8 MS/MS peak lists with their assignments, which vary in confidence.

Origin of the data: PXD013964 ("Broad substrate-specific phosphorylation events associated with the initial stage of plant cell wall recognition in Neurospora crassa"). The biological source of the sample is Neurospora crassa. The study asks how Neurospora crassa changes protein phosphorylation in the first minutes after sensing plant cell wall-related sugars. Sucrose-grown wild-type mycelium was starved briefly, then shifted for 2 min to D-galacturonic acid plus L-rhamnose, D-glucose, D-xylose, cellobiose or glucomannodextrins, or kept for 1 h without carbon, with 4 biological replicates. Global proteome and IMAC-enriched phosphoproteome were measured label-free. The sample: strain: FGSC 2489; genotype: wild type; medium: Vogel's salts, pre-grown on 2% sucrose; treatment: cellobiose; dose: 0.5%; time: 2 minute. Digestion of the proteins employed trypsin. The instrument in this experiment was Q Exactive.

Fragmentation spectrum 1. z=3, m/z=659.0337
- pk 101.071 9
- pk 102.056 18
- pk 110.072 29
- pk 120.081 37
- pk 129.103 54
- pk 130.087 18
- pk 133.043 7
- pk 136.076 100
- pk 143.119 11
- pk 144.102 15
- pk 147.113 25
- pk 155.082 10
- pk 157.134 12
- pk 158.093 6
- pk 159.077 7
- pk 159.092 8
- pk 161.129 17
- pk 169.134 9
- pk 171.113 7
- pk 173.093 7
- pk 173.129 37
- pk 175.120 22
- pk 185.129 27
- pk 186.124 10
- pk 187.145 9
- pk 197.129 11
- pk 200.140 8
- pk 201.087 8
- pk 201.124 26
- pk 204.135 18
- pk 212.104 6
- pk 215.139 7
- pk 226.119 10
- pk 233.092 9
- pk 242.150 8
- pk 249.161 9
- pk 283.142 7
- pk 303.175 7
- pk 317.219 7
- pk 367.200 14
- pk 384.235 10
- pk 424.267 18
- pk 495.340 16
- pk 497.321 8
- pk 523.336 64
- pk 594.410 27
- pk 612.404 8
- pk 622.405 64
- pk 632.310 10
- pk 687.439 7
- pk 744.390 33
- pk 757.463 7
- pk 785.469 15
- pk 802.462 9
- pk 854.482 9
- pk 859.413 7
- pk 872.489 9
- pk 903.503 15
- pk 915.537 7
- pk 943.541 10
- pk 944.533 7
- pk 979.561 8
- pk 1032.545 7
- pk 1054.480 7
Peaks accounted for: 136.076 is immonium Y | 622.405 is b6 | 523.336 is b5 | 129.103 is y1-H2O | 594.410 is a6 | 147.113 is y1 | 424.267 is b4 | 102.056 is immonium E | 130.087 is y1-NH3 | 495.340 is a5 | 785.469 is b7 | 903.503 is y8 | 943.541 is b9 | 384.235 is b7-H2O++ | 802.462 is y7 | 872.489 is b8 | 187.145 is y3++ | 854.482 is b8-H2O | 612.404 is y5-H2O | 915.537 is a9 | 1032.545 is y9 | 687.439 is y6
Peptide call: RGPLVVYSAETDGKD[Methyl]LIK (tentative, 55%); alternatively RGPLVVYSAETDGK[Methyl]DLIK (doubtful, 30%); alternatively another sequence or form (doubtful, 15%)
Too few site-determining ions to place the modification firmly.

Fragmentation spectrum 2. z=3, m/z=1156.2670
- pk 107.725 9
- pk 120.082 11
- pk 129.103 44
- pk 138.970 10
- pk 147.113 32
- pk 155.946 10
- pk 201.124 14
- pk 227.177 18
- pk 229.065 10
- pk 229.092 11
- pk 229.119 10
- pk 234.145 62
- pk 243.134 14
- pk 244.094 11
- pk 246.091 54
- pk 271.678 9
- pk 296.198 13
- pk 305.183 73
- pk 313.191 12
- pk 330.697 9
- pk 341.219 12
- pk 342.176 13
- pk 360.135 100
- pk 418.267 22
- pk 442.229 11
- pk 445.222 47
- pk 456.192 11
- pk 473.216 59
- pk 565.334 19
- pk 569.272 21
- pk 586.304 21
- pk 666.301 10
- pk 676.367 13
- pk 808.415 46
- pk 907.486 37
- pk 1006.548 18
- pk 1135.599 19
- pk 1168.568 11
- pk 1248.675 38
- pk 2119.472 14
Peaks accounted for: 360.135 is b3 | 305.183 is y3 | 234.145 is y2 | 473.216 is b4 | 246.091 is b2 | 445.222 is a4 | 808.415 is y7 | 129.103 is y1-H2O | 1248.675 is y11 | 907.486 is y8 | 147.113 is y1 | 418.267 is y4 | 569.272 is b5-NH3 | 586.304 is b5 | 1135.599 is y10 | 565.334 is y5 | 1006.548 is y9 | 227.177 is internal-II | 201.124 is y4-NH3++ | 243.134 is internal-IE | 342.176 is internal-NNI | 676.367 is y6-NH3 | 341.219 is internal-NII | 442.229 is internal-VVDQ | 456.192 is b4-NH3 | 120.082 is immonium F | 229.092 is internal-NN | 244.094 is internal-DQ | 229.065 is b2-NH3 | 229.119 is internal-EV
Peptide call: MNNIIEFDEVSGILTVEAGAILEVVDQFLASK picked at isotope +2 (fairly confident, 90%)
Modified residues: none
Elemental formula: C155H250N36O51S
Cleavages seen: 14 of 31

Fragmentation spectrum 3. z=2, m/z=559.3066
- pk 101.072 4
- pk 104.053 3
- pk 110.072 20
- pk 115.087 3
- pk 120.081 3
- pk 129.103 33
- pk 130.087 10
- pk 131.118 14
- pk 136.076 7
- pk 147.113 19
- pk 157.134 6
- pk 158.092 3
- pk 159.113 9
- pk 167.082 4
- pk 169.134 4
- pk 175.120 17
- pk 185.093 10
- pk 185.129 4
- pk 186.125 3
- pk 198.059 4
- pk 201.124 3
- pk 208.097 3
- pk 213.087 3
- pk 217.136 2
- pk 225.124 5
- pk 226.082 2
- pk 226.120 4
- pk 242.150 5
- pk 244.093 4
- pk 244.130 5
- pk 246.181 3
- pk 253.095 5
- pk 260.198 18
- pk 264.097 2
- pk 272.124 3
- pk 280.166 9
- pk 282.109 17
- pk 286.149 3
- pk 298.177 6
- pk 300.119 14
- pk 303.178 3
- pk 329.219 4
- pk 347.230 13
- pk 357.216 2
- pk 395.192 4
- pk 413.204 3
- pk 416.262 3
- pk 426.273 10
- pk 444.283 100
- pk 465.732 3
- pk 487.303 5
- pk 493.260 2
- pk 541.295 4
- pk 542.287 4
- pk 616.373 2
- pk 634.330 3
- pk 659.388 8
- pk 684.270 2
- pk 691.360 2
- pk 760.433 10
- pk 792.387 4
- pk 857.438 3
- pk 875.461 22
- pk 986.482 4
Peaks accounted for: 875.461 is y8 | 175.120 is y1 | 760.433 is y7 | 659.388 is y6 | 487.303 is y4 | 225.124 is b2-NH3 | 242.150 is b2 | 101.072 is immonium Q | 986.482 is y9-NH3 | 303.178 is y2 | 857.438 is y8-H2O | 158.092 is y1-NH3 | 286.149 is y2-NH3 | 416.262 is y3 | 493.260 is y9-H2O++
Peptide call: LQDTTAAIQR picked at isotope +1 (confident, 99%)
Modified residues: none
Elemental formula: C46H81N15O17
Cleavages seen: 7 of 9

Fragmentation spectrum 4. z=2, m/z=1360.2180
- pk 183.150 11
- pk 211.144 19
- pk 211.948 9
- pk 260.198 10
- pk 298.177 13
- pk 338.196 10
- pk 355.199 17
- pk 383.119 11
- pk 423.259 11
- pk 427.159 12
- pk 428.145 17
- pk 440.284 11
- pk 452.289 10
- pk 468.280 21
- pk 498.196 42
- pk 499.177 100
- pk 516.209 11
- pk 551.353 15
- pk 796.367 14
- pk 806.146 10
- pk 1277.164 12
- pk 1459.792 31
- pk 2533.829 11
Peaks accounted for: 499.177 is b5-NH3 | 498.196 is b5-H2O | 1459.792 is y12 | 468.280 is internal-PLSGL | 211.144 is internal-PL | 428.145 is b4-NH3 | 355.199 is internal-PLSG | 551.353 is internal-PILQV | 796.367 is y6 | 298.177 is internal-PLS | 427.159 is b4-H2O | 183.150 is internal-PL-CO | 423.259 is y3 | 516.209 is b5 | 260.198 is y2 | 452.289 is internal-PILQ
Peptide call: QSDNAPLSGLLYPILQVLDEEYLK picked at isotope +1 (tentative, 60%); alternatively another sequence or form (tentative, 40%)

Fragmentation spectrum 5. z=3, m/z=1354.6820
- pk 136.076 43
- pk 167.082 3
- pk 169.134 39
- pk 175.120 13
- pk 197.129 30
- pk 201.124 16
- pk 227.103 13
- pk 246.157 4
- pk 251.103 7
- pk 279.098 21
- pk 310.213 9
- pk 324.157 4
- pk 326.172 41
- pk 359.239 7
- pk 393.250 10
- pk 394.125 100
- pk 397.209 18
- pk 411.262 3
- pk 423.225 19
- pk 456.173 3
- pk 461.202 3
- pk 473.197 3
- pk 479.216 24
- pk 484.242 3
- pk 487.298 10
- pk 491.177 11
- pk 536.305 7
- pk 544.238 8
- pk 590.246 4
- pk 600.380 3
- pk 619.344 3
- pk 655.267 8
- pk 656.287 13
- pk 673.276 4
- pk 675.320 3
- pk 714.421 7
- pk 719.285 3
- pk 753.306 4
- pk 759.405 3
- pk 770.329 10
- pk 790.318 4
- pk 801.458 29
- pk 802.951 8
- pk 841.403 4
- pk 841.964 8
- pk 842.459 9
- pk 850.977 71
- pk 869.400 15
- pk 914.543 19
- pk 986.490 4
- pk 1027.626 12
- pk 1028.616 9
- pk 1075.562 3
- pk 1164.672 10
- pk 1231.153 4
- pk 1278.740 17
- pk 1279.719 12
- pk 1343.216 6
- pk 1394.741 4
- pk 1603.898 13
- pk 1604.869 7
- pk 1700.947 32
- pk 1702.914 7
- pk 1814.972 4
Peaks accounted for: 394.125 is b3 | 850.977 is y15++ | 136.076 is immonium Y | 326.172 is internal-DIP | 169.134 is internal-PV-CO | 1700.947 is y15 | 197.129 is internal-PV | 801.458 is y7 | 279.098 is b2 | 914.543 is y8 | 423.225 is internal-VPEP | 397.209 is internal-PVEA | 1278.740 is y11 | 201.124 is internal-IS | 227.103 is internal-PE | 175.120 is y1 | 1603.898 is y14 | 1027.626 is y9 | 487.298 is y4 | 1164.672 is y10 | 310.213 is internal-IPV | 842.459 is y15-NH3++ | 841.964 is y15-H2O++ | 714.421 is y6 | 536.305 is internal-PEPVL | 251.103 is a2 | 359.239 is y3 | 1343.216 is y24++ | 324.157 is internal-PEP | 246.157 is y2 | 1814.972 is y16 | 600.380 is y5 | 1075.562 is y19++ | 411.262 is internal-PVLT | 484.242 is internal-PVEAS
Peptide call: YDDIPVEASGDNVPEPVLTFSNPPLDNHLISNIQLAR picked at isotope +2 (leaning, 75%); alternatively YDDIPVEASGDN[Deamidated]VPEPVLTFSNPPLDNHLISNIQLAR picked at isotope +1 (doubtful, 20%)
The 1 Da shift has two readings: isotope or deamidation.

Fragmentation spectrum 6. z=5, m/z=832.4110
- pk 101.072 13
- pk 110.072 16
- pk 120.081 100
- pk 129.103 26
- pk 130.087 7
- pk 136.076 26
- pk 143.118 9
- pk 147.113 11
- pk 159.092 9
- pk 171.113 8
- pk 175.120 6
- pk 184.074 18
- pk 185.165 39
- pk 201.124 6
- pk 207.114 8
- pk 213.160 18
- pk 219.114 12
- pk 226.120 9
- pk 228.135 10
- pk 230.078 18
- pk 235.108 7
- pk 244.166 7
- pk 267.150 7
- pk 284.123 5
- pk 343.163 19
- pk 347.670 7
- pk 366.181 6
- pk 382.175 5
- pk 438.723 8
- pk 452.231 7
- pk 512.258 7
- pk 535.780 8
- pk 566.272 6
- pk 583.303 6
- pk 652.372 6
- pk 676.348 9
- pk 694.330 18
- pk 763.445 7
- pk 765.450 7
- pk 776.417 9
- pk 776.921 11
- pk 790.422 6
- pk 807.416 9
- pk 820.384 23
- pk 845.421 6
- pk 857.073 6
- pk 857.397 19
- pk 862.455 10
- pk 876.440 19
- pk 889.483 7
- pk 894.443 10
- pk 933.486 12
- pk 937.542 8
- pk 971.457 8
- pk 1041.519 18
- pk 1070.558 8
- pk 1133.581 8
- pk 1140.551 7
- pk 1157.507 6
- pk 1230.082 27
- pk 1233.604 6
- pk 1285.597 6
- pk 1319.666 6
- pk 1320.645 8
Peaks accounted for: 120.081 is immonium F | 185.165 is a2 | 1230.082 is y21++ | 129.103 is y1-H2O | 136.076 is immonium Y | 820.384 is y21+++ | 694.330 is internal-PPAWNQ | 213.160 is b2 | 110.072 is immonium H | 101.072 is immonium Q | 933.486 is y8 | 219.114 is internal-FA | 147.113 is y1 | 862.455 is y7 | 228.135 is internal-VQ | 226.120 is internal-QP | 159.092 is immonium W | 143.118 is internal-AV-CO | 207.114 is internal-SF-CO | 1070.558 is y9 | 535.780 is y9++ | 971.457 is y16++ | 171.113 is internal-AV | 452.231 is internal-PPAW | 235.108 is internal-SF | 130.087 is y1-NH3 | 201.124 is internal-LS | 1233.604 is y10 | 1285.597 is y22-NH3++ | 566.272 is internal-PPAWN | 366.181 is internal-FFA | 845.421 is y14++ | 284.123 is internal-PGE | 382.175 is internal-SFF
Peptide call: VIPPAWNQLSFFAVQPGESFHDVEEVYHASKEELEK picked at isotope +1 (leaning, 65%); alternatively VIPPAWN[Deamidated]QLSFFAVQPGESFHDVEEVYHASKEELEK (doubtful, 20%); alternatively another sequence or form (doubtful, 15%)
The 1 Da shift has two readings: isotope or deamidation.

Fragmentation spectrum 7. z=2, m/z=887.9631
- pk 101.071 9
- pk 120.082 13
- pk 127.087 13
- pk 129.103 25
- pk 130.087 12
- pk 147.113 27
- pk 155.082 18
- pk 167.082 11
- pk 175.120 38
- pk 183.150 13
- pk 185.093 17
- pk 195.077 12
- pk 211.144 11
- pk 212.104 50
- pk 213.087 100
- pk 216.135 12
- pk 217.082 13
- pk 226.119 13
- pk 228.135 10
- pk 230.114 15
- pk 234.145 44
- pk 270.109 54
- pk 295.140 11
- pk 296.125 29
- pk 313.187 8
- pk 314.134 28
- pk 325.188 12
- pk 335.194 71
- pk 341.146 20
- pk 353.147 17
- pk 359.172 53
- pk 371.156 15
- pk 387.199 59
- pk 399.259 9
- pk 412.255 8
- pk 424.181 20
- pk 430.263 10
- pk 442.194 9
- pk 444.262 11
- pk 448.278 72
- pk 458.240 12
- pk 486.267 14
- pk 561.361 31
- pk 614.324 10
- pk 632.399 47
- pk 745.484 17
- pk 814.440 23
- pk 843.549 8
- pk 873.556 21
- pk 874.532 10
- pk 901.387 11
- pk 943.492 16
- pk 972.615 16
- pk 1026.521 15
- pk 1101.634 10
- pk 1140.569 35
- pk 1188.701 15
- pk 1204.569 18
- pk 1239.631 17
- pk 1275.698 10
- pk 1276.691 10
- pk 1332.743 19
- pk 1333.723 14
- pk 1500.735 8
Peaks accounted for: 448.278 is y4 | 335.194 is y3 | 270.109 is internal-GPD | 632.399 is y6 | 234.145 is y2 | 561.361 is y5 | 296.125 is internal-PDT-H2O | 314.134 is internal-PDT | 147.113 is y1 | 129.103 is y1-H2O | 814.440 is y16-H2O++ | 341.146 is b4 | 424.181 is b5-H2O | 1332.743 is y13 | 745.484 is y7 | 972.615 is y9 | 371.156 is internal-GPDT | 226.119 is b3 | 216.135 is y2-H2O | 130.087 is y1-NH3 | 901.387 is b10 | 430.263 is y4-H2O | 442.194 is b5 | 101.071 is a2 | 399.259 is internal-AILT | 412.255 is internal-VQIA | 313.187 is internal-QIA
Peptide call: AGPDTGSSEVQIAILTSK picked at isotope +1 (confident, 99%)
Modified residues: none
Elemental formula: C75H128N20O29
Cleavages seen: 12 of 17

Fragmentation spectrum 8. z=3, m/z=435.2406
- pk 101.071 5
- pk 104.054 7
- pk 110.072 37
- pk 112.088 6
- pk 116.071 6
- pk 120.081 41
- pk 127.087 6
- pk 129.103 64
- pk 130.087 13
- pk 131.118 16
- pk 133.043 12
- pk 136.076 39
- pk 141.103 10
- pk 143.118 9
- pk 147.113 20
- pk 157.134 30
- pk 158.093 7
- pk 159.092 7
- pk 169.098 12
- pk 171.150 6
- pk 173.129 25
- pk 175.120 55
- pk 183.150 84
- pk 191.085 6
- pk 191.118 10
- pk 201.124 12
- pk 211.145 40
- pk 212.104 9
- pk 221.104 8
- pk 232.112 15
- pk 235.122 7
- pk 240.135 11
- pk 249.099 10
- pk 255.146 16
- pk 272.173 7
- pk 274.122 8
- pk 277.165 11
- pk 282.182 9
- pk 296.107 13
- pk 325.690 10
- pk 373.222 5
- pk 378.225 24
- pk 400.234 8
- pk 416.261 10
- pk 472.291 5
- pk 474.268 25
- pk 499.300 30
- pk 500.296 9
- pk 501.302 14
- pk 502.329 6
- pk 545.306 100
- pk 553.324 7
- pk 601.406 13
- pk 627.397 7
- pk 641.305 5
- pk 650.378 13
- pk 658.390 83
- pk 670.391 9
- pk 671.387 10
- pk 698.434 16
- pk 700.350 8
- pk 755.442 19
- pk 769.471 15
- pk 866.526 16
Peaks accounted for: 175.120 is y1 | 136.076 is immonium Y | 499.300 is y4 | 698.434 is y6 | 866.526 is y8 | 769.471 is y7 | 133.043 is immonium C(cam) | 274.122 is b2 | 158.093 is y1-NH3 | 627.397 is y5 | 112.088 is immonium R-NH3
Peptide call: LC[Carbamidomethyl]YPAAKPNIR picked at isotope +1 (confident, 99%)
Modified residues: carbamidomethylation on C2
Elemental formula: C58H95N17O15S
Cleavages seen: 7 of 10